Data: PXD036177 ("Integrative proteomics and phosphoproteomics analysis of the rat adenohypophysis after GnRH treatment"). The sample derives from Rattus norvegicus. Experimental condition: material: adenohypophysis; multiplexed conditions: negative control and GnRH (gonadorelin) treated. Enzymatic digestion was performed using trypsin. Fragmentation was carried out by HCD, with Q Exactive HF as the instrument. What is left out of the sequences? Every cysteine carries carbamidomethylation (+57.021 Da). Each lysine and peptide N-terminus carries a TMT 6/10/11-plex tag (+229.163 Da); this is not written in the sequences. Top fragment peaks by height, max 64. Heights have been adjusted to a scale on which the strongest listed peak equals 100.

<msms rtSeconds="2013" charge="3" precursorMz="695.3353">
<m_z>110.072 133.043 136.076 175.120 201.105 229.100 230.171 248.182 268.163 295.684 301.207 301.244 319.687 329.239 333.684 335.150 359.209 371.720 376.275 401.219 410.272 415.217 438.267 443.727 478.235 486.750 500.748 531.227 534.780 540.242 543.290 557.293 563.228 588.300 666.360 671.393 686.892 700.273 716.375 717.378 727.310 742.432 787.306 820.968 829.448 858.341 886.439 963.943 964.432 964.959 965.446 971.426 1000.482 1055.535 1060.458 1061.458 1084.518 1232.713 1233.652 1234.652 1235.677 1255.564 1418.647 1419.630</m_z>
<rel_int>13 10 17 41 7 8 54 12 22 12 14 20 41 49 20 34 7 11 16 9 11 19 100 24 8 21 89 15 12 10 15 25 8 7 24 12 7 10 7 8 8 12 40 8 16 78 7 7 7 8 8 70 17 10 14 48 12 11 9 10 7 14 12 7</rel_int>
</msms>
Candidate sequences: {"AHPMYGNILASCSYDR": "99%"}
Modified residues: only the fixed ones | Theoretical neutral mass: 2082.9818 Da | Error: +1.1 ppm | Share of listed intensity explained: 60% | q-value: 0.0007 | Order not shown by the fragments: S13-D15
Fragment annotation:
  110.072 imm(H)
  133.043 imm(C(cam))
  136.076 imm(Y)
  175.120 y1+
  201.105 int(PM-CO)
  229.100 int(PM)
  230.171 tag ion
  268.163 b3++
  301.207 b1+
  333.684 b4++
  410.272 a2+
  415.217 b5++
  438.267 b2+
  443.727 b6++
  500.748 b7++
  540.242 y4+
  557.293 b8++
  563.228 int(PMYGN)
  666.360 b4+
  700.273 y5+
  787.306 y6+
  858.341 y7+
  886.439 b6+
  971.426 y8+
  1000.482 b7+
  1084.518 y9+
  1255.564 y11+
  1418.647 y12+